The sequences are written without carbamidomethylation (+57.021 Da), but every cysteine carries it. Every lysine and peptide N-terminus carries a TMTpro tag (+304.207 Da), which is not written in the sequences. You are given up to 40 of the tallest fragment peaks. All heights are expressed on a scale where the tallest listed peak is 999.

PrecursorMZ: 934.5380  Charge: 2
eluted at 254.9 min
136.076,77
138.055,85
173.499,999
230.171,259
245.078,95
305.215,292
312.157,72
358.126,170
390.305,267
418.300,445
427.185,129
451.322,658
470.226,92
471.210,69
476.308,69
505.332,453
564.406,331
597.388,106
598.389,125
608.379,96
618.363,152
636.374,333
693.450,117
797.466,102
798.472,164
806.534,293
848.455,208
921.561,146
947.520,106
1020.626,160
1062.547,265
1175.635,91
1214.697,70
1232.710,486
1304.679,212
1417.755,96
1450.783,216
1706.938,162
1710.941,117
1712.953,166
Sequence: ISMPDVDLELK (high, 99%)
Chemical formula: C71[13C]14H144N14[15N]4O25S; Calculated mass: 1867.0622 Da; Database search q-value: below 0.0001; From protein: AHNAK nucleoprotein (Ahnak, E9Q616); Position in protein: 4627-4637; Observed mass: 1867.061 Da
Assignments:
136.076,77 [none]
138.055,85 [none]
173.499,999 [none]
230.171,259 [none]
245.078,95 [none]
305.215,292 [cleaved tag]
312.157,72 [int. PDV]
358.126,170 [none]
390.305,267 [a1]
418.300,445 [b1]
427.185,129 [int. PDVD]
451.322,658 [y1]
470.226,92 [none]
471.210,69 [none]
476.308,69 [none]
505.332,453 [b2]
564.406,331 [y2]
597.388,106 [none]
598.389,125 [none]
608.379,96 [a3]
618.363,152 [b3-H2O]
636.374,333 [b3]
693.450,117 [y3]
797.466,102 [none]
798.472,164 [none]
806.534,293 [y4]
848.455,208 [b5]
921.561,146 [y5]
947.520,106 [b6]
1020.626,160 [y6]
1062.547,265 [b7]
1175.635,91 [b8]
1214.697,70 [y8-H2O]
1232.710,486 [y8]
1304.679,212 [b9]
1417.755,96 [b10]
1450.783,216 [y10]
1706.938,162 [none]
1710.941,117 [none]
1712.953,166 [none]

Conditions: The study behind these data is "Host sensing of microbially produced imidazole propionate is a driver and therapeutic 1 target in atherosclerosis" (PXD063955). Organism: Mus musculus. The digesting enzyme was trypsin. For these measurements the instrument was Orbitrap Fusion and fragmentation was done by HCD.